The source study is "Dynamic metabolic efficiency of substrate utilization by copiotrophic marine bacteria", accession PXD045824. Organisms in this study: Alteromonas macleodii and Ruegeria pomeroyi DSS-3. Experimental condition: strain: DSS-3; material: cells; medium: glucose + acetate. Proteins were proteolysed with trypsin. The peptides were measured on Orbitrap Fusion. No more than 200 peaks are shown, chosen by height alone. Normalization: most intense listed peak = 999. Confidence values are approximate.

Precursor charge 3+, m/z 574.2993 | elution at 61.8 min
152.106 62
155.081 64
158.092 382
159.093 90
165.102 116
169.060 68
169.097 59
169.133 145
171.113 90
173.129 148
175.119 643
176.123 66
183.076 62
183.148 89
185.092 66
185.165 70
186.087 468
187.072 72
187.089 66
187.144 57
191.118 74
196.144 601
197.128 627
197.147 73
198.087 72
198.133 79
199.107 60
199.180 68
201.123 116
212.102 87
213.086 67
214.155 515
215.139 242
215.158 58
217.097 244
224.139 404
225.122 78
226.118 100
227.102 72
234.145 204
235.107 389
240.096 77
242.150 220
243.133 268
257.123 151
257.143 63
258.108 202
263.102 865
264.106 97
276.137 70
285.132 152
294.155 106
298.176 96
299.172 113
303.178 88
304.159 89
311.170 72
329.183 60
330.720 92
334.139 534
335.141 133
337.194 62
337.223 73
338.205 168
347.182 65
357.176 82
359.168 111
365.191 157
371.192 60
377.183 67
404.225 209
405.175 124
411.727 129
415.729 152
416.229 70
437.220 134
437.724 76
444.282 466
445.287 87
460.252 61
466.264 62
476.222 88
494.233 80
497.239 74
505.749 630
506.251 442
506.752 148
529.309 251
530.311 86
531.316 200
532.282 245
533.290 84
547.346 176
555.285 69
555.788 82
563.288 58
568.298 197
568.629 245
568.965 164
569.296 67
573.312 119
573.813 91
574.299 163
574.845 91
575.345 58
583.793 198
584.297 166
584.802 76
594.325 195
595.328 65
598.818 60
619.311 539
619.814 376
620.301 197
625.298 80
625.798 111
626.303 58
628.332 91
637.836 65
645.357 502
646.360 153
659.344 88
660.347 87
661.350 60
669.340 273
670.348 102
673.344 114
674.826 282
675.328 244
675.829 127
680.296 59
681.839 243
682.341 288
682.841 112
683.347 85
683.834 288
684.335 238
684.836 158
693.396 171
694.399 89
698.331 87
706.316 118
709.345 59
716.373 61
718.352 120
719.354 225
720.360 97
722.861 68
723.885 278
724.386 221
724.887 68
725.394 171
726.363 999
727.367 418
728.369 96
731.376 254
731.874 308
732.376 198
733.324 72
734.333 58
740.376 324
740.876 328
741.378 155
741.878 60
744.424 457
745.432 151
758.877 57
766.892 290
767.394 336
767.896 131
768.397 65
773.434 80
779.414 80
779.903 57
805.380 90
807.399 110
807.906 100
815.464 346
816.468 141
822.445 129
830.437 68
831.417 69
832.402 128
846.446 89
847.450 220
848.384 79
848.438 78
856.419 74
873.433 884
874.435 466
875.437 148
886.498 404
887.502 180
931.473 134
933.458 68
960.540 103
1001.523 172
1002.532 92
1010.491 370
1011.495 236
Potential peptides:
#1 QLLEAGVHFGHQTQR: 99%
Formula: C75H117N25O22
Calculated mass: 1719.8805 Da
Mass error: -2.6 ppm
Matched intensity: 45%
Order not fixed by the main ion series: Q1-L2
Assigned peaks: {"175.119": "y1", "303.178": "y2", "404.225": "y3", "532.282": "y4", "669.340": "y5", "726.363": "y6", "873.433": "y7", "437.220": "y7++", "1010.491": "y8", "505.749": "y8++", "555.285": "y9++", "583.793": "y10++", "619.311": "y11++", "683.834": "y12++", "740.376": "y13++", "242.150": "b2", "659.344": "b12++", "158.092": "y1-NH3", "497.239": "y8-NH3++", "674.826": "y12-H2O++", "731.376": "y13-H2O++", "224.139": "b2-H2O", "225.122": "b2-NH3", "337.223": "b3-H2O", "338.205": "b3-NH3", "466.264": "b4-H2O", "594.325": "b6-H2O", "693.396": "b7-H2O", "415.729": "b8-H2O++", "214.155": "a2", "568.298": "precursor-H2O+++", "568.629": "precursor-NH3+++", "574.299": "precursor+++", "240.096": "EAG-H2O internal", "258.108": "EAG internal", "294.155": "GVH internal", "357.176": "EAGV internal", "365.191": "AGVH internal", "371.192": "LEAG internal", "176.123": "y1 iso1", "215.158": "a2 iso1", "416.229": "b8-H2O++ iso1", "437.724": "y7++ iso1", "506.251": "y8++ iso1", "506.752": "y8++ iso2", "533.290": "y4 iso1", "555.788": "y9++ iso1", "568.965": "precursor-NH3+++ iso1", "569.296": "precursor-NH3+++ iso2", "584.297": "y10++ iso1", "584.802": "y10++ iso2", "595.328": "b6-H2O iso1", "619.814": "y11++ iso1", "670.348": "y5 iso1", "675.328": "y12-H2O++ iso1", "675.829": "y12-H2O++ iso2", "684.335": "y12++ iso1", "684.836": "y12++ iso2", "694.399": "b7-H2O iso1", "727.367": "y6 iso1", "728.369": "y6 iso2", "731.874": "y13-H2O++ iso1", "732.376": "y13-H2O++ iso2", "740.876": "y13++ iso1", "741.378": "y13++ iso2", "741.878": "y13++ iso3", "874.435": "y7 iso1", "875.437": "y7 iso2", "1011.495": "y8 iso1"}